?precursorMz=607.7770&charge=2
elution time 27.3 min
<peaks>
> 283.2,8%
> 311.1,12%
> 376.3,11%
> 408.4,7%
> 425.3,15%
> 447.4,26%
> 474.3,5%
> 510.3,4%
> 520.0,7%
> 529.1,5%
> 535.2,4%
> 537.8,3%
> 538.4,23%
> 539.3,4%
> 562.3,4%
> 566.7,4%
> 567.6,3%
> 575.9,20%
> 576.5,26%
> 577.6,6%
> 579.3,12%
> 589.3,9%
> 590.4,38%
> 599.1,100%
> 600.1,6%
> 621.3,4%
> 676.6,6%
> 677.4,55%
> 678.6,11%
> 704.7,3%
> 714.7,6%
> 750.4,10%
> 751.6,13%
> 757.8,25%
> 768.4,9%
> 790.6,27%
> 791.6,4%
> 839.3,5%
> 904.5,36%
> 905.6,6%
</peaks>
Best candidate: M[Oxidation]YNLTEANSR
Probability correct: 99%
Other contenders: none
Modified residues: oxidation on M1 | Chemical formula: C49H79N15O19S | Error: -0.2 ppm | Bond coverage: 6 of 9 | Observed mass: 1213.539 Da
Ion assignments:
- 283.2: a2
- 311.1: b2
- 376.3: y3
- 408.4: b3-NH3
- 425.3: b3
- 447.4: y4
- 510.3: a4
- 538.4: b4
- 539.3: b4 M+1
- 576.5: y5
- 577.6: y5 M+1
- 599.1: parent-H2O++
- 621.3: b5-H2O
- 677.4: y6
- 678.6: y6 M+1
- 750.4: b6-H2O
- 768.4: b6
- 790.6: y7
- 791.6: y7 M+1
- 839.3: b7
- 904.5: y8
- 905.6: y8 M+1

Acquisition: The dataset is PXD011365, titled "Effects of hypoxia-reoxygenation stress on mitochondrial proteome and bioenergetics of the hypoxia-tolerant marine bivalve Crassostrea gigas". The analysed material came from Magallana gigas. The sample: material: gill mitochondria. The protease here was trypsin. Spectra were acquired by CID fragmentation. Fragment m/z values are accurate only to about 0.5.